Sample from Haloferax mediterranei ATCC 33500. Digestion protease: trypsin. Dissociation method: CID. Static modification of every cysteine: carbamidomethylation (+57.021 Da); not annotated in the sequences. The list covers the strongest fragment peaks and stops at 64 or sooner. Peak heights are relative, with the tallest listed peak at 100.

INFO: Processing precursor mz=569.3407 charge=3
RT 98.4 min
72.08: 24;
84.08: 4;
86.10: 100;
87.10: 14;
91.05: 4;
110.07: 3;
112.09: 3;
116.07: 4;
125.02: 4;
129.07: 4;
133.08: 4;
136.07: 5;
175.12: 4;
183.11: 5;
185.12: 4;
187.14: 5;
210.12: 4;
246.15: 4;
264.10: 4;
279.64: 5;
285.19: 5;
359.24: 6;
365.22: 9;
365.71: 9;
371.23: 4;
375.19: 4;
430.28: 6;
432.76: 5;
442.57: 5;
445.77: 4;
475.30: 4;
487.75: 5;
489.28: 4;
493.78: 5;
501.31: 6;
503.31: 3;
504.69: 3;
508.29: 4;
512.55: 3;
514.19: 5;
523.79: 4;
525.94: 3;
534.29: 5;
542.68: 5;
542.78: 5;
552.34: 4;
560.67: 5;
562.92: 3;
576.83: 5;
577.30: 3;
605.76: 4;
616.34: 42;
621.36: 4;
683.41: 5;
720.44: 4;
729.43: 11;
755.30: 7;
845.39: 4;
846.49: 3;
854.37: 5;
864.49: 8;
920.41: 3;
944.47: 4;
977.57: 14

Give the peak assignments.
175.12 -> y1 +R; 246.15 -> y2 +A; 359.24 -> y3 +L; 430.28 -> y4 +A; 501.31 -> y5 +A; 616.34 -> y6 +S[+27.9949]; 729.43 -> y7 +I; 365.22 -> y7^2+; 493.78 -> y10^2+ +SGL; 508.29 -> b5; 621.36 -> b6 +L; 720.44 -> b7 +V; 864.49 -> b9 +SG; 977.57 -> b10 +L; 846.49 -> b9-18; 371.23 -> int. GTLV; 72.08 -> immonium V; 86.10 -> immonium L/I; 110.07 -> immonium H; 112.09 -> immonium R-17; 87.10 -> immonium L/I iso1

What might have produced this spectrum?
{"IVHGTLVSGLIS[+27.9949]AALAR": "probable, 90%"}

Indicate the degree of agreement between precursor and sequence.
We calculate m/z 569.3368, so the error is +6.8 ppm.